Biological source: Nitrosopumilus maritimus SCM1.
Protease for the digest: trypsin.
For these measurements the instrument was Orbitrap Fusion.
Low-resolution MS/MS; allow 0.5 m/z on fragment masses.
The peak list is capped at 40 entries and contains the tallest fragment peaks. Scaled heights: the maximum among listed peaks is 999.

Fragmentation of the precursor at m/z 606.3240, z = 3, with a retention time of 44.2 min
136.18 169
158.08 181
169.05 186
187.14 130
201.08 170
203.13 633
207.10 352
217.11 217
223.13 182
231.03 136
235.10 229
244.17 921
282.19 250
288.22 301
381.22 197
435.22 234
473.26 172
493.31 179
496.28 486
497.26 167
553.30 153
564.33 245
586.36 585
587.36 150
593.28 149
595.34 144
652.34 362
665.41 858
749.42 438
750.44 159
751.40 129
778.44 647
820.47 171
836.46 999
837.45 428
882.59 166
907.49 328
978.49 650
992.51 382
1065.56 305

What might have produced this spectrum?
MVPAIVDVGVSYLNDPK, probability 99%

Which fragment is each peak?
136.18 [imm(Y)] | 203.13 [a2] | 231.03 [b2] | 244.17 [y2] | 381.22 [b4-H2O] | 473.26 [y4] | 586.36 [y5] | 587.36 [y5 isotope] | 593.28 [b6-H2O] | 749.42 [y6] | 750.44 [y6 isotope] | 778.44 [b15-H2O++] | 836.46 [y7] | 837.45 [y7 isotope] | 882.59 [b9] | 992.51 [y9]

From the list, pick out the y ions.
y2, y4, y5, y6, y7 and y9.

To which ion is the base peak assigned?
m/z 836.46, ion y7, the last 7 residues (SYLNDPK), charge 1+.